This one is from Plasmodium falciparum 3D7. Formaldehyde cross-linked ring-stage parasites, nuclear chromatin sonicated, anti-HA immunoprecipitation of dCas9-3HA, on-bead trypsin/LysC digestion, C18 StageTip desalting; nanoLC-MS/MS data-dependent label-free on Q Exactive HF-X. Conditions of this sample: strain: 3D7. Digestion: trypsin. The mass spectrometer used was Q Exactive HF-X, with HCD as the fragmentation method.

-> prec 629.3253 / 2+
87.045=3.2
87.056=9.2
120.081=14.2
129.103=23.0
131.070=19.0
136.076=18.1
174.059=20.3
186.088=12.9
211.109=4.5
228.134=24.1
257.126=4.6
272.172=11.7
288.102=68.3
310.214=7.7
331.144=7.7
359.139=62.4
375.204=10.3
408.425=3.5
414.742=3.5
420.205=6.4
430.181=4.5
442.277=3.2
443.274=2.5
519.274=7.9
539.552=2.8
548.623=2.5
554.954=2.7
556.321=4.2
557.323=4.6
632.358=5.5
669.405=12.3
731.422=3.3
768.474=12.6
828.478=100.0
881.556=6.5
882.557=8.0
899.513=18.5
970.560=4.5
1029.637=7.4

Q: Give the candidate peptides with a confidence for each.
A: [+42.0106]-MNAAPVIVGGMR (0.99)

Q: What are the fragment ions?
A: y4 at 420.205 | y5 at 519.274 | y6 at 632.358 | y7 at 731.422 | y8 at 828.478 | y8²⁺ at 414.742 | y9 at 899.513 | y10 at 970.560 | b1 at 174.059 | b2 at 288.102 | b3 at 359.139 | b4 at 430.181 | a3 at 331.144 | internal NA at 186.088 | internal NAA at 257.126 | internal PVI at 310.214 | immonium N at 87.056
Probable second peptide in the scan: LNFLVLNGIPR [z=2] - b2 at 228.134 | y2 at 272.172 | b3 at 375.204 | y4 at 442.277 | y5 at 556.321 | y6 at 669.405 | y7 at 768.474 | y8 at 881.556